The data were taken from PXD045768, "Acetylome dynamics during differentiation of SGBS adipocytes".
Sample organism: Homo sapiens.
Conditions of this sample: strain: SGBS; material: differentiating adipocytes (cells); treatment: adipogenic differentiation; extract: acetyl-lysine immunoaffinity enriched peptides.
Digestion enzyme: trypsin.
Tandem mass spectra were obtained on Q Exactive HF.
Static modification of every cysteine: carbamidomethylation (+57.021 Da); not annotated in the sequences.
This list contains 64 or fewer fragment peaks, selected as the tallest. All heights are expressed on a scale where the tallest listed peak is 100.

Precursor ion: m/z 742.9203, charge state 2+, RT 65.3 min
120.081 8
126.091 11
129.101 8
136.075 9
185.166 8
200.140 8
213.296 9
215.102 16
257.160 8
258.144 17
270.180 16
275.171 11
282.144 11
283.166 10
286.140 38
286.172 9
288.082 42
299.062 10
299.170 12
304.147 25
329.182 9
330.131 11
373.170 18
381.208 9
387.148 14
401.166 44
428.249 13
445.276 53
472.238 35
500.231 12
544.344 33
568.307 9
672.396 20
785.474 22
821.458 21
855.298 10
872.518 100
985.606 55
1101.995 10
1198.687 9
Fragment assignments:
126.091: immonium K(ac)-NH3
129.101: y1-H2O
215.102: b2
257.160: y2-H2O
258.144: y2-NH3
270.180: int VK[+42.0106]
275.171: y2
286.140: int DGL
288.082: int DDG
299.170: int K[+42.0106]Q
329.182: int SLQ
330.131: b3
387.148: b4
401.166: int DDGL
428.249: y3-NH3
445.276: y3
472.238: a5
500.231: b5
544.344: y4
672.396: y5
785.474: y6
872.518: y7
985.606: y8
Proposed peptide: VDDGLISLQVK[+42.0106]QK
How sure: 99%
Precursor error: +1.0 ppm | Specificity: one end was not made by the enzyme